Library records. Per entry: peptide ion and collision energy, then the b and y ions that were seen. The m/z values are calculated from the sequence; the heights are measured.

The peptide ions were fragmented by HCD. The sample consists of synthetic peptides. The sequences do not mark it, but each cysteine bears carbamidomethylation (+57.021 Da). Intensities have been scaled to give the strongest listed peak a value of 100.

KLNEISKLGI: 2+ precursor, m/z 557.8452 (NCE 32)
    {132.1019, 20} [y1]
    {189.1234, 60} [y2]
    {242.1863, 37} [b2]
    {302.2074, 18} [y3]
    {356.2292, 9} [b3]
    {407.2451, 5} [b7²⁺]
    {430.3024, 32} [y4]
    {463.7871, 52} [b8²⁺]
    {485.2718, 19} [b4]
    {492.2979, 29} [b9²⁺]
    {517.3344, 71} [y5]
    {598.3559, 44} [b5]
    {630.4185, 42} [y6]
    {685.3879, 100} [b6]
    {759.4611, 23} [y7]
    {813.4828, 82} [b7]
    {873.5040, 91} [y8]
    {926.5670, 22} [b8]
    {983.5884, 14} [b9]
    {986.5881, 54} [y9]

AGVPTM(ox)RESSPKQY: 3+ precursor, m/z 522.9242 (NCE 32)
    {129.0659, 5} [b2]
    {182.0812, 7} [y1]
    {228.1343, 13} [b3]
    {268.1474, 1} [y4²⁺]
    {310.1397, 14} [y2]
    {325.1870, 1} [b4]
    {419.7007, 1} [y7²⁺]
    {438.2347, 2} [y3]
    {497.7513, 1} [y8²⁺]
    {535.2875, 10} [y4]
    {571.2690, 14} [y9²⁺]
    {621.7928, 12} [y10²⁺]
    {629.3165, 3} [b12²⁺]
    {670.3192, 100} [y11²⁺]
    {709.3515, 1} [y6]
    {719.8534, 2} [y12²⁺]
    {748.3641, 4} [y13²⁺]
    {994.4952, 1} [y8]
    {1032.4779, 1} [b10]
    {1141.5306, 1} [y9]
    {1242.5784, 1} [y10]

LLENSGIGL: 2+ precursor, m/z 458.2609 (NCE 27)
    {132.1019, 56} [y1]
    {189.1234, 100} [y2]
    {227.1754, 13} [b2]
    {356.2180, 3} [b3]
    {614.3144, 24} [b6]
    {727.3985, 4} [b7]

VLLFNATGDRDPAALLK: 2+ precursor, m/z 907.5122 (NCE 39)
    {147.1128, 38} [y1]
    {213.1598, 100} [b2]
    {260.1969, 27} [y2]
    {326.2438, 22} [b3]
    {373.2809, 7} [y3]
    {444.3181, 7} [y4]
    {601.8118, 1} [b11²⁺]
    {612.4079, 21} [y6]
    {883.5359, 11} [y8]
    {1055.5844, 8} [y10]
    {1087.5895, 2} [b10]
    {1156.6321, 10} [y11]
    {1202.6165, 34} [b11]
    {1227.6692, 12} [y12]
    {1341.7122, 17} [y13]
    {1370.7063, 5} [b13]
    {1441.7434, 14} [b14]
    {1488.7805, 15} [y14]
    {1554.8275, 7} [b15]
    {1601.8646, 5} [y15]

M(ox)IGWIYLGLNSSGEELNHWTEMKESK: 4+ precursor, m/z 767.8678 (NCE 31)
    {147.1128, 17} [y1]
    {234.1448, 41} [y2]
    {261.1267, 55} [b2]
    {318.1482, 35} [b3]
    {363.1874, 33} [y3]
    {491.2824, 22} [y4]
    {504.2275, 56} [b4]
    {588.2793, 11} [y9²⁺]
    {617.3116, 85} [b5]
    {622.3229, 21} [y5]
    {645.3008, 12} [y10²⁺]
    {669.3022, 8} [y17³⁺]
    {701.8428, 15} [y11²⁺]
    {751.3655, 13} [y6]
    {766.3641, 17} [y12²⁺]
    {780.3749, 83} [b6]
    {830.8854, 13} [y13²⁺]
    {852.4131, 26} [y7]
    {859.3961, 70} [y14²⁺]
    {893.4590, 18} [b7]
    {902.9122, 75} [y15²⁺]
    {946.4282, 87} [y16²⁺]
    {950.4804, 59} [b8]
    {1003.4496, 100} [y17²⁺]
    {1038.4924, 25} [y8]
    {1059.9917, 11} [y18²⁺]
    {1063.5645, 11} [b9]
    {1088.5024, 60} [y19²⁺]
    {1145.0444, 12} [y20²⁺]
    {1175.5514, 14} [y9]
    {1226.5760, 11} [y21²⁺]
    {1289.5907, 14} [b22²⁺]
    {1289.5942, 14} [y10]
    {1402.6783, 5} [y11]

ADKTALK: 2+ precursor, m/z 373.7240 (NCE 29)
    {147.1128, 100} [y1]
    {187.0713, 22} [b2]
    {244.1292, 15} [b5²⁺]
    {260.1969, 28} [y2]
    {280.6920, 21} [y5²⁺]
    {315.1663, 10} [b3]
    {331.2340, 23} [y3]
    {338.2054, 39} [y6²⁺]
    {416.2140, 16} [b4]
    {432.2816, 68} [y4]
    {487.2511, 26} [b5]
    {560.3766, 48} [y5]
    {600.3351, 9} [b6]
    {675.4036, 40} [y6]

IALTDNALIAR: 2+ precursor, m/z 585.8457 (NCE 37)
    {175.1190, 26} [y1]
    {185.1284, 87} [b2]
    {246.1561, 18} [y2]
    {298.2125, 7} [b3]
    {359.2401, 19} [y3]
    {399.2602, 2} [b4]
    {472.3242, 24} [y4]
    {529.3036, 1} [y10²⁺]
    {543.3613, 18} [y5]
    {628.3301, 3} [b6]
    {657.4042, 64} [y6]
    {699.3672, 2} [b7]
    {772.4312, 58} [y7]
    {812.4512, 1} [b8]
    {873.4789, 100} [y8]
    {986.5629, 57} [y9]
    {1057.6000, 33} [y10]

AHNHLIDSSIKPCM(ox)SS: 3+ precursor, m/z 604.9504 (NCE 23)
    {106.0499, 3} [y1]
    {193.0819, 49} [y2]
    {209.1033, 13} [b2]
    {287.1483, 27} [b5²⁺]
    {323.1462, 2} [b3]
    {340.1173, 9} [y3]
    {343.6903, 66} [b6²⁺]
    {401.2037, 65} [b7²⁺]
    {419.6935, 5} [y7²⁺]
    {444.7198, 36} [b8²⁺]
    {460.2051, 16} [b4]
    {463.2095, 3} [y8²⁺]
    {488.2358, 45} [b9²⁺]
    {500.1479, 2} [y4]
    {506.7255, 5} [y9²⁺]
    {544.7778, 22} [b10²⁺]
    {573.2892, 38} [b5]
    {597.2007, 59} [y5]
    {608.8253, 25} [b11²⁺]
    {620.7811, 5} [y11²⁺]
    {657.3517, 3} [b12²⁺]
    {686.3733, 16} [b6]
    {725.2957, 51} [y6]
    {737.3670, 24} [b13²⁺]
    {801.4002, 16} [b7]
    {802.8740, 14} [y14²⁺]
    {810.8847, 100} [b14²⁺]
    {838.3798, 30} [y7]
    {854.4007, 34} [b15²⁺]
    {871.4034, 3} [y15²⁺]
    {888.4323, 6} [b8]
    {925.4117, 18} [y8]
    {975.4643, 13} [b9]
    {1012.4438, 20} [y9]
    {1088.5483, 17} [b10]
    {1127.4707, 39} [y10]
    {1216.6433, 2} [b11]
    {1240.5548, 5} [y11]

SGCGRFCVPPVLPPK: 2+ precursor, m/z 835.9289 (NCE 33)
    {147.1128, 12} [y1]
    {244.1656, 29} [y2]
    {341.2183, 100} [y3]
    {454.3024, 7} [y4]
    {511.2208, 15} [b9²⁺]
    {559.7471, 15} [b10²⁺]
    {577.3256, 4} [y10²⁺]
    {609.2814, 5} [b11²⁺]
    {924.3815, 15} [b8]
    {1217.5554, 17} [b11]
    {1330.6395, 60} [b12]

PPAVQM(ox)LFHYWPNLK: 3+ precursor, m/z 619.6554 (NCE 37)
    {147.1128, 38} [y1]
    {195.1128, 6} [b2]
    {260.1969, 25} [y2]
    {266.1499, 10} [b3]
    {365.2183, 15} [b4]
    {374.2398, 12} [y3]
    {471.2926, 100} [y4]
    {479.2507, 16} [y7²⁺]
    {493.2769, 18} [b5]
    {519.2655, 35} [b9²⁺]
    {552.7849, 7} [y8²⁺]
    {600.7972, 20} [b10²⁺]
    {609.3269, 3} [y9²⁺]
    {657.3719, 29} [y5]
    {682.8446, 1} [y10²⁺]
    {693.8368, 8} [b11²⁺]
    {742.3632, 2} [b12²⁺]
    {746.8739, 2} [y11²⁺]
    {753.3964, 10} [b7]
    {796.4081, 3} [y12²⁺]
    {799.3846, 2} [b13²⁺]
    {820.4352, 17} [y6]
    {831.9267, 4} [y13²⁺]
    {880.4531, 2} [y14²⁺]
    {900.4648, 10} [b8]
    {957.4941, 13} [y7]
    {1037.5237, 4} [b9]
    {1104.5625, 8} [y8]
    {1200.5870, 2} [b10]
    {1217.6466, 3} [y9]
    {1364.6820, 1} [y10]
    {1386.6664, 1} [b11]
    {1492.7406, 1} [y11]

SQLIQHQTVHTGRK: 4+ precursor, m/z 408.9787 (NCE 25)
    {147.1128, 1} [y1]
    {216.0979, 30} [b2]
    {231.1452, 2} [y4²⁺]
    {299.6746, 8} [y5²⁺]
    {329.1819, 3} [b3]
    {349.2088, 1} [y6²⁺]
    {354.1954, 1} [b6²⁺]
    {355.1967, 4} [y9³⁺]
    {360.2354, 3} [y3]
    {391.5439, 1} [b10³⁺]
    {397.8829, 5} [y10³⁺]
    {399.7327, 3} [y7²⁺]
    {418.2247, 1} [b7²⁺]
    {435.5776, 26} [y11³⁺]
    {442.2660, 1} [b4]
    {444.2336, 1} [b12³⁺]
    {461.2831, 11} [y4]
    {463.7620, 8} [y8²⁺]
    {468.7485, 2} [b8²⁺]
    {473.2723, 100} [y12³⁺]
    {496.2673, 1} [b13³⁺]
    {515.9584, 3} [y13³⁺]
    {532.2914, 27} [y9²⁺]
    {596.3207, 22} [y10²⁺]
    {598.3420, 8} [y5]
    {652.8627, 7} [y11²⁺]
    {697.4104, 1} [y6]
    {707.3835, 1} [b6]
    {709.4048, 1} [y12²⁺]
    {798.4581, 2} [y7]
    {926.5167, 2} [y8]

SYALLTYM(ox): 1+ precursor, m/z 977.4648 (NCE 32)
    {166.0532, 45} [y1]
    {251.1026, 26} [b2]
    {322.1397, 100} [b3]
    {329.1166, 41} [y2]
    {430.1642, 8} [y3]
    {435.2238, 28} [b4]

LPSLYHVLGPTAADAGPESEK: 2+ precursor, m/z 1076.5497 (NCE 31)
    {147.1128, 6} [y1]
    {211.1441, 5} [b2]
    {276.1554, 3} [y2]
    {298.1761, 24} [b3]
    {363.1874, 31} [y3]
    {411.2602, 12} [b4]
    {574.3235, 15} [b5]
    {589.2828, 38} [y5]
    {646.3043, 53} [y6]
    {711.3824, 57} [b6]
    {717.3414, 80} [y7]
    {789.8915, 22} [y16²⁺]
    {810.4509, 85} [b7]
    {832.3683, 26} [y8]
    {871.4232, 7} [y17²⁺]
    {903.4054, 18} [y9]
    {923.5349, 41} [b8]
    {927.9653, 3} [y18²⁺]
    {971.4813, 4} [y19²⁺]
    {974.4425, 14} [y10]
    {980.5564, 26} [b9]
    {1020.0076, 13} [y20²⁺]
    {1075.4902, 4} [y11]
    {1172.5430, 53} [y12]
    {1229.5645, 100} [y13]
    {1249.6940, 4} [b12]
    {1320.7311, 4} [b13]
    {1342.6486, 92} [y14]
    {1435.7579, 16} [b14]
    {1441.7169, 36} [y15]
    {1506.7952, 10} [b15]
    {1563.8165, 8} [b16]
    {1578.7759, 28} [y16]
    {1741.8391, 7} [y17]

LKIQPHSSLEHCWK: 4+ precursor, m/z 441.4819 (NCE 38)
    {147.1128, 35} [y1]
    {242.1863, 22} [b2]
    {315.6445, 21} [y4²⁺]
    {333.1921, 53} [y2]
    {355.2704, 7} [b3]
    {359.2239, 2} [b6²⁺]
    {395.1819, 13} [y9³⁺]
    {427.5329, 4} [y10³⁺]
    {436.7078, 6} [y6²⁺]
    {446.2560, 3} [b8²⁺]
    {480.2238, 4} [y7²⁺]
    {493.2228, 100} [y3]
    {523.7398, 14} [y8²⁺]
    {592.2693, 48} [y9²⁺]
    {630.2817, 62} [y4]
    {640.7957, 24} [y10²⁺]
    {759.3243, 27} [y5]
    {761.3670, 12} [y12²⁺]
    {872.4083, 21} [y6]
    {959.4404, 27} [y7]
    {1046.4724, 62} [y8]
    {1183.5312, 12} [y9]
    {1280.5841, 5} [y10]